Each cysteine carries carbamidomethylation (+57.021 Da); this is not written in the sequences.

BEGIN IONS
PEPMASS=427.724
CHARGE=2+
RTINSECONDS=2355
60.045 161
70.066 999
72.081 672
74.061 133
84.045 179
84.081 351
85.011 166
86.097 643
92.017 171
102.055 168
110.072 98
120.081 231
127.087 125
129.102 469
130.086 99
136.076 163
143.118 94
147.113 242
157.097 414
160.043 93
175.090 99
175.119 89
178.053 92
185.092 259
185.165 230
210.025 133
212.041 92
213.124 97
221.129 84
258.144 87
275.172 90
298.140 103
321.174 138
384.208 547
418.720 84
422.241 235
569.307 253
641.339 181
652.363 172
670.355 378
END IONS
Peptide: SPTFFQK (0.99)
PTMs: none; Theoretical neutral mass: 853.4334 Da; Explained intensity: 57%; Bond coverage: 6 of 6; Taxon: Homo sapiens; Stretches of unproven order: none
Ions assigned: 60.045: a1 | 70.066: imm. P | 74.061: imm. T | 84.045: imm. Q-NH3 | 84.081: imm. K-NH3 | 120.081: imm. F | 129.102: y1-H2O | 130.086: y1-NH3 | 147.113: y1 | 157.097: a2 | 185.092: b2 | 258.144: a3 | 275.172: y2 | 384.208: y6^2 | 418.720: parent-H2O^2 | 422.241: y3 | 569.307: y4 | 670.355: y5

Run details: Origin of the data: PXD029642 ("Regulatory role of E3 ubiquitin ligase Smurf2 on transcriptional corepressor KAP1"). The material is from Homo sapiens. Recorded for this sample: strain: HEK293T; material: cells; genotype: FLAG-KAP1 overexpression. Digestion: trypsin. The mass spectrometer used was Q Exactive, with HCD as the fragmentation method.